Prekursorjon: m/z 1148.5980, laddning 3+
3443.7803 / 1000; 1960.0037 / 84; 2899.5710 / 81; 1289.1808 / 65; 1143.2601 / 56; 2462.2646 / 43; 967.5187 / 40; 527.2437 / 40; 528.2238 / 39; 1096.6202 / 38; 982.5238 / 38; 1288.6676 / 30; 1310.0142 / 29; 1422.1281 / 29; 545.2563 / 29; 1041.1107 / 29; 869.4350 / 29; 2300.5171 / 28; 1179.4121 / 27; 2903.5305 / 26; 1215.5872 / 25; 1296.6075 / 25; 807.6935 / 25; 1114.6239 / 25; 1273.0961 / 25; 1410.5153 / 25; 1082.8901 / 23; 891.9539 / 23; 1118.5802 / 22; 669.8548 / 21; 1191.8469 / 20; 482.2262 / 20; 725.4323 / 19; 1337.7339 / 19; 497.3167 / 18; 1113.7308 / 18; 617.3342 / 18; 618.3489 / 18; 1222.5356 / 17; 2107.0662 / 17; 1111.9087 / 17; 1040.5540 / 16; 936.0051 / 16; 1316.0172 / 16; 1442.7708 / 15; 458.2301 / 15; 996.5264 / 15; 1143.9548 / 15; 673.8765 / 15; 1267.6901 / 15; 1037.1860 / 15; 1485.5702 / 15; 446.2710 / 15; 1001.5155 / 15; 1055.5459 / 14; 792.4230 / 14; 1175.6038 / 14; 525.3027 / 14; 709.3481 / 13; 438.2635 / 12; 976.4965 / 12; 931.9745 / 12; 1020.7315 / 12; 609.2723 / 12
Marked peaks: 3443.7803 [precursor] | 1960.0037 [y17] | 2462.2646 [y21] | 527.2437 [b5-H2O] | 528.2238 [b5-NH3] | 982.5238 [b9] | 545.2563 [b5] | 869.4350 [b8] | 617.3342 [y11(2+)] | 2107.0662 [y18] | 458.2301 [b4] | 673.8765 [y12(2+)] | 446.2710 [y4] | 931.9745 [y16(2+)]
Peptide: LSQESPQVLLNQFPC(+57.02)ENLLTVKDC(+57.02)LASIAR
Confidence: 0.90
Alternative assignments: none close
Modified residues: carbamidomethylation on C15 and carbamidomethylation on C24
Chemical formula: C149H247N41O48S2
Calculated monoisotopic mass: 3442.7589 Da
Mass error: +3.9 ppm
Backbone bonds with an ion: 10 of 29
Organism: Mus musculus
Measured neutral mass: 3442.772 Da
Residues whose order the peaks leave open: L1-E4, P6-V8, L10-Q12, C15-L18, T20-A26, S27-R30

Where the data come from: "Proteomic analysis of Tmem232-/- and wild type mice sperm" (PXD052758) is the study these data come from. Organism of origin: Mus musculus. Experimental condition: material: sperm from caudal epididymis; time: 8 weeks old; multiplexed genotypes: Tmem232 knockout and wild type. For digestion, trypsin was used. Instrument = timsTOF Pro. Fragment m/z values are singly charged equivalents where a charge could be assigned, and as recorded otherwise.